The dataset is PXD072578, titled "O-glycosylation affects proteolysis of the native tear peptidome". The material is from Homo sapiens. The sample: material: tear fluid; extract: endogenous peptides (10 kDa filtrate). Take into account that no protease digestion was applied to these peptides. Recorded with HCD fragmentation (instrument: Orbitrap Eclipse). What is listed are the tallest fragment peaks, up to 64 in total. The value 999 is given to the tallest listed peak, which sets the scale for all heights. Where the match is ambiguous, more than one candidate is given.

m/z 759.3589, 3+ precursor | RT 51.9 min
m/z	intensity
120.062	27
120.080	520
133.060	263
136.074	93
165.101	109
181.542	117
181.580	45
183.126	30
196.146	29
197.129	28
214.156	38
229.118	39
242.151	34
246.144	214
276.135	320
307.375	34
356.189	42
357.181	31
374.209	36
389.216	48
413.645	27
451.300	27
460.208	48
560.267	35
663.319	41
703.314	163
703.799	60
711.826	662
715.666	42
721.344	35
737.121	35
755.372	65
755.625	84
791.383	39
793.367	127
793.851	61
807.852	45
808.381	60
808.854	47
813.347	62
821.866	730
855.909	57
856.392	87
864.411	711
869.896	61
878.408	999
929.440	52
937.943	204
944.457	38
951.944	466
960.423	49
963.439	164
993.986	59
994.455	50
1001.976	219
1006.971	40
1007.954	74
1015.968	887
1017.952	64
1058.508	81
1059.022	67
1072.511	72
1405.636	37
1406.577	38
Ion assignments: 133.060 is y1 +N, 246.144 is y2 +I, 374.209 is y3 +Q, 165.101 is b3(2+) +RAT, 791.383 is b7, 963.439 is b9 +GD, 560.267 is b10(2+) +R, 711.826 is b13(2+) +STD, 793.367 is b14(2+) +Y, 821.866 is b15(2+) +G, 878.408 is b16(2+) +I, 951.944 is b17(2+) +F, 1015.968 is b18(2+) +Q, 1072.511 is b19(2+) +I, 229.118 is y2-NH3, 357.181 is y3-NH3, 703.314 is b6-NH3, 1405.636 is b13-NH3, 813.347 is b15-NH3(2+), 869.896 is b16-NH3(2+), 1006.971 is b18-H2O(2+), 214.156 is internal QI-CO, 242.151 is internal QI, 276.135 is internal FQ, 120.080 is imm(F), 136.074 is imm(Y)
Hits:
1. RATNYNAGDRSTDYGIFQIN (confident, 99%)
Chemical formula: C97H146N30O34; Theoretical neutral mass: 2275.0618 Da; Intensity explained: 68%; From protein: Lysozyme C (LYZ, P61626); Location: 59-78; Organism: Homo sapiens; Neutral mass: 2275.055 Da; Residues whose order the peaks leave open: R1-T3, N4-A7, G8-D9, S11-D13